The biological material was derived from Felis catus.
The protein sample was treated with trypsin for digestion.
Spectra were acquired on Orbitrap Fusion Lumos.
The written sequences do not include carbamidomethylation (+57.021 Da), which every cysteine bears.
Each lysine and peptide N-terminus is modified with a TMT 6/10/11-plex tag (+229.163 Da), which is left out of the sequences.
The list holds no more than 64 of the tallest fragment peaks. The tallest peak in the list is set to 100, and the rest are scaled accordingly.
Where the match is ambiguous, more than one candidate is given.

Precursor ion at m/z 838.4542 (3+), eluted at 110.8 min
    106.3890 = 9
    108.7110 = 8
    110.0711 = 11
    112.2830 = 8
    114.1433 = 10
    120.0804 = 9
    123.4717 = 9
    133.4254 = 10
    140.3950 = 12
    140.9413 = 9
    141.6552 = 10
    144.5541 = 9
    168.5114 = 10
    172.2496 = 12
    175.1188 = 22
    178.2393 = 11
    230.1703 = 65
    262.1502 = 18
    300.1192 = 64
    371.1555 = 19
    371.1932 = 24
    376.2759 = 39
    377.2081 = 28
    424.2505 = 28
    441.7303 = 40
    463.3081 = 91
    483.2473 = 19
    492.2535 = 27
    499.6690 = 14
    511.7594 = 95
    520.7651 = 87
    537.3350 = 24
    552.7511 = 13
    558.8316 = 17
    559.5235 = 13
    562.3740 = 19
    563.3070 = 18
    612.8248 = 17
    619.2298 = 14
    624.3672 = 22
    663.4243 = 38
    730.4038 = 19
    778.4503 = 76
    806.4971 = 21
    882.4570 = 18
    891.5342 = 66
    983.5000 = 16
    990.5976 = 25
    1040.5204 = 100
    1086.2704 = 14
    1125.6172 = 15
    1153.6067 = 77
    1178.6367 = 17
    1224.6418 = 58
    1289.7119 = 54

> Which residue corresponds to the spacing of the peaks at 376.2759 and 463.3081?
The observed gap, 87.0322, agrees with the residue mass of serine (S), 87.0320.

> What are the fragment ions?
immonium H = 110.0711, whole tag = 230.1703, int(PSD) = 300.1192, int(APSD) = 371.1555, y1 = 376.2759, b5++ = 377.2081, b2 = 424.2505, b6++ = 441.7303, y2 = 463.3081, b7-H2O++ = 483.2473, b7++ = 492.2535, b8-H2O++ = 511.7594, b8++ = 520.7651, b3 = 537.3350, y3 = 562.3740, b10++ = 612.8248, b4 = 624.3672, y4 = 663.4243, y5 = 778.4503, b6 = 882.4570, y6 = 891.5342, b7 = 983.5000, y7 = 990.5976, b8 = 1040.5204, a9 = 1125.6172, b9 = 1153.6067, b10 = 1224.6418, y10 = 1289.7119

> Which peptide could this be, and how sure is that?
GHLSEETGIAPSDVLDTVSK (99%)

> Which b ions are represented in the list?
b2, b3, b4, b5, b6, b7, b8, b9 and b10.

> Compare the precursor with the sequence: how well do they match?
From the calculated m/z, 838.4548, an error of -0.7 ppm follows.

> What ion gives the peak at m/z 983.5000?
Assignment for m/z 983.5000: b7, i.e. the first 7 residues (GHLSEET), charge 1+.